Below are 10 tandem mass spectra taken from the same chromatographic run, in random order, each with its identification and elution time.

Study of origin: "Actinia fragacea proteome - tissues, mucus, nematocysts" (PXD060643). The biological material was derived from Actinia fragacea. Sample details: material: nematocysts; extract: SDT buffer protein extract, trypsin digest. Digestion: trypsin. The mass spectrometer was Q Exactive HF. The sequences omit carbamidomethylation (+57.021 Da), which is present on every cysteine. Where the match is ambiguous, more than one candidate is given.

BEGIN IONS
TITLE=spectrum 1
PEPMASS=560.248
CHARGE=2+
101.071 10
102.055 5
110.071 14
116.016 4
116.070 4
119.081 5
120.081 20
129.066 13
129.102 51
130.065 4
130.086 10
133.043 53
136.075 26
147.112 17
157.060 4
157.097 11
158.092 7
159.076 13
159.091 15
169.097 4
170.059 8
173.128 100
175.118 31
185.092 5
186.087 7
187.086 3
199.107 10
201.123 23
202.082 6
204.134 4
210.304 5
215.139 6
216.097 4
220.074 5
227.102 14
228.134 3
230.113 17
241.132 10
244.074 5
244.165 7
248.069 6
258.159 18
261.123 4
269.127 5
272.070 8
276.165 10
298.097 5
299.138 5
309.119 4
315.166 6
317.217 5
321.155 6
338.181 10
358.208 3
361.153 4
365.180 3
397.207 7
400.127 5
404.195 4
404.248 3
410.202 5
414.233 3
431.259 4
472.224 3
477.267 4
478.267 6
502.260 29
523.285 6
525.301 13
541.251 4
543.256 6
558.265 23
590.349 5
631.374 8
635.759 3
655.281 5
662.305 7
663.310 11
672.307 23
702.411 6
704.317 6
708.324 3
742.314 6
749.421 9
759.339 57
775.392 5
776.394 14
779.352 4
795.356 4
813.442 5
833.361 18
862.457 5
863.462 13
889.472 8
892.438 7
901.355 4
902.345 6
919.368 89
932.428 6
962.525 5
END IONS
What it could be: {"SLCSNGYYR": "secure"}
What each peak is: 133.043 [Imm-C(cam)], 136.075 [Imm-Y], 158.092 [y1-NH3], 173.128 [a2], 175.118 [y1], 201.123 [b2], 321.155 [y2-NH3], 338.181 [y2], 361.153 [b3], 558.265 [y4], 655.281 [y5-NH3], 672.307 [y5], 742.314 [y6-NH3], 759.339 [y6], 901.355 [y7-H2O], 902.345 [y7-NH3], 919.368 [y7]
RT: 22.6 min

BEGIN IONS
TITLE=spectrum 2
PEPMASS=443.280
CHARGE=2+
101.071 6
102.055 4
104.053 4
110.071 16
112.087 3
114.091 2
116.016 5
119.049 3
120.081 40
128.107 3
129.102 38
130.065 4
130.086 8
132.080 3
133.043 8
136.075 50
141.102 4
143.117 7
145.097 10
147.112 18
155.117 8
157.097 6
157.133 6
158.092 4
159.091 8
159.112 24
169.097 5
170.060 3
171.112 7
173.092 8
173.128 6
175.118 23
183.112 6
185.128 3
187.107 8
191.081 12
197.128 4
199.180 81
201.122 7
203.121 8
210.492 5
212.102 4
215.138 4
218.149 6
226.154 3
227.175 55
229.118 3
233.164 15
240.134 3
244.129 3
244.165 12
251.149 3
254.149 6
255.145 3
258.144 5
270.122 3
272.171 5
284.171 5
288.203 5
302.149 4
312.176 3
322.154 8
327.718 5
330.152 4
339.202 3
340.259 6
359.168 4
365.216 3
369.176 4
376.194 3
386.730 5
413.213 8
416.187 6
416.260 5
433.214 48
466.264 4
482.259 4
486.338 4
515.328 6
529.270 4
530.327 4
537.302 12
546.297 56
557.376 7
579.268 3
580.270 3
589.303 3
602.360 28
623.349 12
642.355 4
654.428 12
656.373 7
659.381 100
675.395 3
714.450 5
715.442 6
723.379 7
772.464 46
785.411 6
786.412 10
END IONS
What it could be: {"ILLIGNSR": "secure"}
What each peak is: 112.087 [Imm-R-NH3], 143.117 [internal IG-CO], 158.092 [y1-NH3], 171.112 [internal IG], 175.118 [y1], 199.180 [a2], 227.175 [b2], 340.259 [b3], 359.168 [y3-NH3], 376.194 [y3], 416.187 [y4-NH3], 433.214 [y4], 529.270 [y5-NH3], 546.297 [y5], 642.355 [y6-NH3], 659.381 [y6], 772.464 [y7]
RT: 39.4 min

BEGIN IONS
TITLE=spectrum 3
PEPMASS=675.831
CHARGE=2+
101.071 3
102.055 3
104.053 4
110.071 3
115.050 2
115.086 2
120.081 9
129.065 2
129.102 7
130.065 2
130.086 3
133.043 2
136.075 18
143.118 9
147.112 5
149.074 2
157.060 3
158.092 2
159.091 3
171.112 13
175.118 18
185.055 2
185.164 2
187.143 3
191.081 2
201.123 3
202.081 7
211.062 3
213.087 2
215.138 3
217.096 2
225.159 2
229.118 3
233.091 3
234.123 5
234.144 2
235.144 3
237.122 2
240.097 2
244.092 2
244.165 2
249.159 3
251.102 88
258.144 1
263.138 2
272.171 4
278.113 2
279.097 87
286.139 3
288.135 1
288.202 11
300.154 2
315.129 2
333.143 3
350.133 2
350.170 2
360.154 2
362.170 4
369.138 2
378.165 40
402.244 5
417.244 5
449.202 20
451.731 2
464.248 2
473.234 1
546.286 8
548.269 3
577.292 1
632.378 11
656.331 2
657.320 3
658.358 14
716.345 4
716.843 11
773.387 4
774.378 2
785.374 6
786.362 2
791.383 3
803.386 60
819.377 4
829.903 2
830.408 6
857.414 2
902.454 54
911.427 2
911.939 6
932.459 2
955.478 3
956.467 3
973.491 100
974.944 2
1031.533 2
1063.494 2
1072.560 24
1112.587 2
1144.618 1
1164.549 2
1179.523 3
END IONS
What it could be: {"DYVAVEQEELR": "secure"}
What each peak is: 101.071 [Imm-Q], 102.055 [Imm-E], 136.075 [Imm-Y], 143.118 [internal VA-CO], 158.092 [y1-NH3], 171.112 [internal VA], 175.118 [y1], 201.123 [internal VE-CO], 229.118 [internal VE], 235.144 [internal YV-CO], 251.102 [a2], 263.138 [internal YV], 279.097 [b2], 288.202 [y2], 300.154 [internal AVE], 350.170 [a3], 360.154 [b3-H2O], 378.165 [b3], 417.244 [y3], 449.202 [b4], 451.731 [y7 2+], 546.286 [y4], 548.269 [b5], 656.331 [y5-H2O], 657.320 [y5-NH3], 785.374 [y6-H2O], 786.362 [y6-NH3], 803.386 [y6], 902.454 [y7], 955.478 [y8-H2O], 956.467 [y8-NH3], 973.491 [y8], 1072.560 [y9]
RT: 42.7 min

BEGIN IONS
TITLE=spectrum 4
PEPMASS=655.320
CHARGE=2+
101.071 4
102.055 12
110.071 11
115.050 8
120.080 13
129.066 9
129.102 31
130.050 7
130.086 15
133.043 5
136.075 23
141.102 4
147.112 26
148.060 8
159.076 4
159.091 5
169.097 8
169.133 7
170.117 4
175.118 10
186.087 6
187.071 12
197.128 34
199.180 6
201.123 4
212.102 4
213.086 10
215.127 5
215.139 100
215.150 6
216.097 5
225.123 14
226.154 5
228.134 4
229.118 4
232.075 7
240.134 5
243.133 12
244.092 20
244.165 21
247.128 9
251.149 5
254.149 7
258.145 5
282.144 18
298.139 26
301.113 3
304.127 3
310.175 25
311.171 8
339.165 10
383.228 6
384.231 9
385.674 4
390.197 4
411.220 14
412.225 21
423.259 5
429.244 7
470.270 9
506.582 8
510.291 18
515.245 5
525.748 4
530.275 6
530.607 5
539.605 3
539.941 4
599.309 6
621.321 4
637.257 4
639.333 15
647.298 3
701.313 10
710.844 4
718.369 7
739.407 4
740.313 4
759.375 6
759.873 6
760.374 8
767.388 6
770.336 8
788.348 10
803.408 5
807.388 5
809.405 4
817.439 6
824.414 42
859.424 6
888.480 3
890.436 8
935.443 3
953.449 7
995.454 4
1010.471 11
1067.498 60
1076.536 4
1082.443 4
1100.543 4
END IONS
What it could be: {"EIGGEGQESLYK": "secure"}
What each peak is: 101.071 [Imm-Q], 102.055 [a1], 115.050 [internal GG], 129.102 [y1-H2O], 130.086 [y1-NH3], 136.075 [Imm-Y], 147.112 [y1], 159.076 [internal GE-CO], 186.087 [internal GQ], 187.071 [internal GE], 201.123 [internal SL], 215.139 [a2], 225.123 [b2-H2O], 228.134 [internal IGG], 243.133 [b2], 244.092 [internal GGE], 282.144 [b3-H2O], 301.113 [internal GGEG], 310.175 [y2], 339.165 [b4-H2O], 423.259 [y3], 510.291 [y4], 621.321 [y5-H2O], 639.333 [y5], 767.388 [y6], 807.388 [y7-NH3], 824.414 [y7], 935.443 [y8-H2O], 953.449 [y8], 1010.471 [y9], 1067.498 [y10]
RT: 29.4 min

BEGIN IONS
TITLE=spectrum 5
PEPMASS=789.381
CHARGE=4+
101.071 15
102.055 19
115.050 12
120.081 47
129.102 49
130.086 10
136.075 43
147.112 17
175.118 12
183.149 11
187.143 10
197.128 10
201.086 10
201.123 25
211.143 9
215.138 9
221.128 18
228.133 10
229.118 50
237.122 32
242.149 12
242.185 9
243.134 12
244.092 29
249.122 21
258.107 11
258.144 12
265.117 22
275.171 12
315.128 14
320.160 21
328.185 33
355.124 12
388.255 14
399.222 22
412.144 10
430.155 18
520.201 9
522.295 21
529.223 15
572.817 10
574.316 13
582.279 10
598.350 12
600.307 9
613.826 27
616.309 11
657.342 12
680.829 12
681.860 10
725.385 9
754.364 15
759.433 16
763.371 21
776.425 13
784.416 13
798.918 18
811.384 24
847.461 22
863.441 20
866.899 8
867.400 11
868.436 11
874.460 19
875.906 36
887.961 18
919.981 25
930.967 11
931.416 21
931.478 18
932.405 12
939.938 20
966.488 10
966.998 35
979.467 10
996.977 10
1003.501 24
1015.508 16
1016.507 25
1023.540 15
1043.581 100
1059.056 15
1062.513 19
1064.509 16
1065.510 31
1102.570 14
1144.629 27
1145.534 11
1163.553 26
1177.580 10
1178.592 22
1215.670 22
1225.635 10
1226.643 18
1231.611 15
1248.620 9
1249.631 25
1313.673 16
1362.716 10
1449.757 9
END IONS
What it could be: {"LKNLEADYDTLQENFEEVEDGKADIQK": "secure"}
What each peak is: 101.071 [Imm-Q], 102.055 [Imm-E], 120.081 [Imm-F], 129.102 [y1-H2O], 130.086 [y1-NH3], 136.075 [Imm-Y], 147.112 [y1], 242.185 [b2], 258.144 [y2-NH3], 275.171 [y2], 388.255 [y3], 520.201 [internal ENFE], 574.316 [y5], 582.279 [b10 2+], 598.350 [b5], 616.309 [y11 2+], 680.829 [y12 2+], 754.364 [y13 2+], 759.433 [y7], 784.416 [b7], 811.384 [y14 2+], 866.899 [y15-H2O 2+], 867.400 [y15-NH3 2+], 874.460 [y8], 875.906 [y15 2+], 931.416 [y16-NH3 2+], 939.938 [y16 2+], 1003.501 [y9], 1062.513 [b9], 1102.570 [y10], 1145.534 [b10-H2O], 1163.553 [b10], 1231.611 [y11]
RT: 66.4 min

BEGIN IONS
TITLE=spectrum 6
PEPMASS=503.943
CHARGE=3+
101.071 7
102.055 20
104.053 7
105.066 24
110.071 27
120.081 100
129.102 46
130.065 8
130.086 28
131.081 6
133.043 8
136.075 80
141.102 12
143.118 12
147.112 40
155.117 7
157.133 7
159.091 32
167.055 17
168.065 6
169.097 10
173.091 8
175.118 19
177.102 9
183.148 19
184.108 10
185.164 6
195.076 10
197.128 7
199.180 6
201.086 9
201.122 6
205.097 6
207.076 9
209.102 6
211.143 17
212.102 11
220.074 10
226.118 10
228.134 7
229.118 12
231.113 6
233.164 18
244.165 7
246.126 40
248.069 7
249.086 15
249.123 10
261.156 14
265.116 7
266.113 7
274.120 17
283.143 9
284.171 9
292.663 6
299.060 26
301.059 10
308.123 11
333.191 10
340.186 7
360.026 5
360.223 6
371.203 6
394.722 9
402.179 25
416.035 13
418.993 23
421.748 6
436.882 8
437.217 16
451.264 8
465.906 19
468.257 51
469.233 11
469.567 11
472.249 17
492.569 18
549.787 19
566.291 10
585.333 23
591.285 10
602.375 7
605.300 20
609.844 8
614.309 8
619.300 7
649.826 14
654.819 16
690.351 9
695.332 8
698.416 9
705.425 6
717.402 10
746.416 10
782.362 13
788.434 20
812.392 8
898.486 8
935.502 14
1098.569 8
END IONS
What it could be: {"CIQPLEALLTSHK": "secure"}
What each peak is: 101.071 [Imm-Q], 102.055 [Imm-E], 110.071 [Imm-H], 129.102 [y1-H2O], 130.086 [y1-NH3], 133.043 [a1], 147.112 [y1], 177.102 [y3-H2O 2+], 246.126 [a2], 274.120 [b2], 284.171 [y2], 371.203 [y3], 402.179 [b3], 472.249 [y4], 585.333 [y5], 609.844 [y11-H2O 2+], 698.416 [y6], 812.392 [b7]
Probably mixed in: NPAEYFADRLWK (3+), giving 212.102 [b2], 333.191 [y2], 602.375 [y4], 717.402 [y5], 788.434 [y6], 935.502 [y7], 1098.569 [y8]
RT: 58.5 min

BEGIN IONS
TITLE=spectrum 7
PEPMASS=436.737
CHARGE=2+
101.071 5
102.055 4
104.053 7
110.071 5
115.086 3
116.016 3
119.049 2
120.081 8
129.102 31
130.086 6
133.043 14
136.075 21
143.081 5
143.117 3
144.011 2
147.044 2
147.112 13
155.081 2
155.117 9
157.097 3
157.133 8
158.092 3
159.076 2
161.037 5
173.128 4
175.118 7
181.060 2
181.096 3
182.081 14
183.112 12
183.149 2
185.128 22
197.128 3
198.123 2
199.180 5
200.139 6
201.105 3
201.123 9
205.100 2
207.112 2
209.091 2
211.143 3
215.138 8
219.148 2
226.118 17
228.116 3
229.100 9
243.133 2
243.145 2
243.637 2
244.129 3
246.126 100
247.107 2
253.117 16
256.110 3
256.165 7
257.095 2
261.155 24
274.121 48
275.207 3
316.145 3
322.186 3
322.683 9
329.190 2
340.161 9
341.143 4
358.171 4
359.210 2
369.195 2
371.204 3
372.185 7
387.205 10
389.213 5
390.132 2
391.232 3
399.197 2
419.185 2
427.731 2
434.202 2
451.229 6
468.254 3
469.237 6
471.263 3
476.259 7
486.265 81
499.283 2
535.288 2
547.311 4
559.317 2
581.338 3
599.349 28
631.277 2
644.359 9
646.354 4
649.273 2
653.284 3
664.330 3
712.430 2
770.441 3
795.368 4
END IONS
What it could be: {"CLIPQNK": "secure"}
What each peak is: 101.071 [Imm-Q], 129.102 [y1-H2O], 130.086 [y1-NH3], 133.043 [a1], 147.112 [y1], 183.149 [internal IP-CO], 198.123 [internal PQ-CO], 211.143 [internal IP], 226.118 [internal PQ], 243.145 [y2-H2O], 243.637 [y4 2+], 244.129 [y2-NH3], 246.126 [a2], 256.110 [b2-H2O], 261.155 [y2], 274.121 [b2], 340.161 [internal PQN], 359.210 [a3], 369.195 [b3-H2O], 371.204 [y3-H2O], 372.185 [y3-NH3], 387.205 [b3], 389.213 [y3], 427.731 [precursor-H2O 2+], 468.254 [y4-H2O], 469.237 [y4-NH3], 486.265 [y4], 599.349 [y5], 712.430 [y6]
RT: 21.5 min

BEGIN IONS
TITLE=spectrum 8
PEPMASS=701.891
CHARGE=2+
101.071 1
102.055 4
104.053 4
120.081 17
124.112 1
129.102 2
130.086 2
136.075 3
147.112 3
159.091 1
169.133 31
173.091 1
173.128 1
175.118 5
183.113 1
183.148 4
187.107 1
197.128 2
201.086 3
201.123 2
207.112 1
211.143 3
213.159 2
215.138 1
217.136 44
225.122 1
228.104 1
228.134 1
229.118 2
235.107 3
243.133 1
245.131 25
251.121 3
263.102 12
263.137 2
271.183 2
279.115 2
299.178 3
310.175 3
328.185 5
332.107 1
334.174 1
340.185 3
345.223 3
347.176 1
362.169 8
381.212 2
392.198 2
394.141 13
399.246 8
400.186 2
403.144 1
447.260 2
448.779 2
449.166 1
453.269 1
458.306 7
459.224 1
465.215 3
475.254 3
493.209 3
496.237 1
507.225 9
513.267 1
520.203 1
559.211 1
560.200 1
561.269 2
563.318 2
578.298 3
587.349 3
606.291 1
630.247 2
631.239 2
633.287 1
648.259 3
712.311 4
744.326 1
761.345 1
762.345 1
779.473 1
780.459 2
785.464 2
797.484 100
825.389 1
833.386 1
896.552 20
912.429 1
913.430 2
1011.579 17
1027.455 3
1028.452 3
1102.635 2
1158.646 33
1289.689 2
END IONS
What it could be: {"LMFDVPLEIGLR": "secure"}
What each peak is: 102.055 [Imm-E], 104.053 [Imm-M], 120.081 [Imm-F], 169.133 [internal VP-CO], 175.118 [y1], 183.148 [internal PL-CO], 197.128 [internal VP], 211.143 [internal PL], 215.138 [internal LE-CO], 217.136 [a2], 225.122 [internal LE-H2O], 235.107 [internal FD-CO], 243.133 [internal LE], 245.131 [b2], 251.121 [internal MF-CO], 263.102 [internal FD], 279.115 [internal MF], 340.185 [internal PLE], 345.223 [y3], 362.169 [internal FDV], 392.198 [b3], 394.141 [internal MFD], 399.246 [y7 2+], 448.779 [y8 2+], 453.269 [internal PLEI], 458.306 [y4], 459.224 [internal FDVP], 493.209 [internal MFDV], 507.225 [b4], 578.298 [a5], 587.349 [y5], 606.291 [b5], 779.473 [y7-H2O], 780.459 [y7-NH3], 797.484 [y7], 896.552 [y8], 1011.579 [y9], 1158.646 [y10], 1289.689 [y11]
RT: 75.8 min

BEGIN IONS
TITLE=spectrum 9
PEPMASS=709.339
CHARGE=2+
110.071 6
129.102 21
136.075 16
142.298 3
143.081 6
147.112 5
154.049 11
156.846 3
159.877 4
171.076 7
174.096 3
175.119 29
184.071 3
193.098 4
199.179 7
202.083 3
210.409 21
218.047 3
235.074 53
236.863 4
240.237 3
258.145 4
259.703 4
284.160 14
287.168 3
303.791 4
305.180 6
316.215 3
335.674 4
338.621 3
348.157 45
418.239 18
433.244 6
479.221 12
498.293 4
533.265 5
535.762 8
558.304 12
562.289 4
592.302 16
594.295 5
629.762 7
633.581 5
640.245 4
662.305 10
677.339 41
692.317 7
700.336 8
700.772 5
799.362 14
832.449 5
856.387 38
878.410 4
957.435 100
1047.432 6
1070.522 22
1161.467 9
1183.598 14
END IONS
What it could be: {"SM[Oxidation]LITGHEDGSVR": "secure"}
What each peak is: 110.071 [Imm-H], 171.076 [b2-CH4SO], 175.119 [y1], 235.074 [b2], 284.160 [b3-CH4SO], 348.157 [b3], 418.239 [y4], 479.221 [y9 2+], 498.293 [b5-CH4SO], 533.265 [y5], 535.762 [y10 2+], 562.289 [b5], 592.302 [y11 2+], 662.305 [y6], 677.339 [precursor-CH4SO 2+], 700.336 [precursor-H2O 2+], 799.362 [y7], 856.387 [y8], 957.435 [y9], 1070.522 [y10], 1183.598 [y11]
RT: 19.2 min

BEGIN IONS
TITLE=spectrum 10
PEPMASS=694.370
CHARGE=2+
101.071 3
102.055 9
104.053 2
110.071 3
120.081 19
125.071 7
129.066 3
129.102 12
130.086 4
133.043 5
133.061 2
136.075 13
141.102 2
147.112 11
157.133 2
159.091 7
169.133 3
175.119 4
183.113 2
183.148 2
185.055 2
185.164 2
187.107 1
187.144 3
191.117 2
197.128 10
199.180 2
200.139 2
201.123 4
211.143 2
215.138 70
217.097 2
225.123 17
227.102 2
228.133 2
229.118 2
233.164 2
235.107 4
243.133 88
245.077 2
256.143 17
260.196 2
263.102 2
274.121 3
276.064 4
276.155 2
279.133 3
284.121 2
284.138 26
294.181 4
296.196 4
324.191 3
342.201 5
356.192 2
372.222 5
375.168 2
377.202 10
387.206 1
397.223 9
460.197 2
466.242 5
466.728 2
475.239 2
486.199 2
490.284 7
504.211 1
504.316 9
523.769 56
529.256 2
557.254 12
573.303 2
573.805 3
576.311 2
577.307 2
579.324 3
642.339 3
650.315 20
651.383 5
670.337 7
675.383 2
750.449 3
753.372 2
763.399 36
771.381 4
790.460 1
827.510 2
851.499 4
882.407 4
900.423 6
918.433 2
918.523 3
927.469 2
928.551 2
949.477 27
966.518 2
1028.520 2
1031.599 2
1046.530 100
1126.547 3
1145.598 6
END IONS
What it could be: {"ELVPWLCITEK": "secure"}
What each peak is: 102.055 [a1], 129.102 [y1-H2O], 130.086 [y1-NH3], 133.043 [Imm-C(cam)], 147.112 [y1], 159.091 [Imm-W], 169.133 [internal VP-CO], 197.128 [internal VP], 215.138 [a2], 225.123 [b2-H2O], 243.133 [b2], 256.143 [internal PW-CO], 274.121 [internal LC], 276.155 [y2], 284.138 [internal PW], 324.191 [b3-H2O], 342.201 [b3], 375.168 [internal CIT], 377.202 [y3], 387.206 [internal LCI], 397.223 [internal PWL], 460.197 [internal WLC], 466.242 [y7-H2O 2+], 466.728 [y7-NH3 2+], 475.239 [y7 2+], 490.284 [y4], 504.211 [internal CITE], 523.769 [y8 2+], 557.254 [internal PWLC], 573.303 [y9 2+], 573.805 [y9 2+ iso1], 650.315 [y5], 670.337 [internal PWLCI], 763.399 [y6], 771.381 [internal PWLCIT], 949.477 [y7], 1028.520 [y8-H2O], 1046.530 [y8], 1145.598 [y9]
RT: 73.0 min